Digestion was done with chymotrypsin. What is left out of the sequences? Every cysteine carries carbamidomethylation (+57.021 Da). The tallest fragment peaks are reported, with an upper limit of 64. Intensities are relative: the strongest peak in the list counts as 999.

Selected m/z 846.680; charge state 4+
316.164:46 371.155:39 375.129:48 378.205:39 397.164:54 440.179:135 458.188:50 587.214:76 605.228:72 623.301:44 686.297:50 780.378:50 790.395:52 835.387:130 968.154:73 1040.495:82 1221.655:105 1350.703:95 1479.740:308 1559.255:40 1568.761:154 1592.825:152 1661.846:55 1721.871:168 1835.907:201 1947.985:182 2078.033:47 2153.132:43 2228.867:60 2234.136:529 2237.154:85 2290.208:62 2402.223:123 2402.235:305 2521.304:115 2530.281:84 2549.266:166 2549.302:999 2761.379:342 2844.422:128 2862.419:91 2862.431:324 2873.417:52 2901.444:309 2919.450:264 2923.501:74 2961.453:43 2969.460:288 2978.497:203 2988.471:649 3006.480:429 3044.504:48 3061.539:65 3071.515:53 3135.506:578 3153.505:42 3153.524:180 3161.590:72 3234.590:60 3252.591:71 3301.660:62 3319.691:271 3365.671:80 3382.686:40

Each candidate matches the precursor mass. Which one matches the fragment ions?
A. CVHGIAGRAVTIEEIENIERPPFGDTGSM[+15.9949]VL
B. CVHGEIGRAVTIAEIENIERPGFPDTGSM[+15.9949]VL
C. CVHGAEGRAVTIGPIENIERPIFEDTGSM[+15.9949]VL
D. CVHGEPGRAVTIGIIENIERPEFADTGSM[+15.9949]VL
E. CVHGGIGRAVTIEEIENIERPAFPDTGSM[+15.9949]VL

E: CVHGGIGRAVTIEEIENIERPAFPDTGSM[+15.9949]VL.

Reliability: 99%
Peaks accounted for: internal-PAF at 316.164, internal-PDTG at 371.155, y3 at 378.205, b3 at 397.164, internal-PDTGS at 458.188, internal-PDTGSM[+15.9949] at 605.228, y6 at 623.301, y8 at 835.387, b12 at 1221.655, b13 at 1350.703, b14 at 1479.740, b29-NH3^2 at 1568.761, b15 at 1592.825, b16 at 1721.871, b17 at 1835.907, b19 at 2078.033, b20 at 2234.136, b22 at 2402.223, a23 at 2521.304, b23 at 2549.302, b25 at 2761.379, b26-H2O at 2844.422, b26 at 2862.419, b27-H2O at 2901.444, b27 at 2919.450, y28-CH4SO at 2923.501, a28 at 2978.497, b28-H2O at 2988.471, b28 at 3006.480, b29-H2O at 3135.506, b29 at 3153.505, b30-H2O at 3234.590, b30 at 3252.591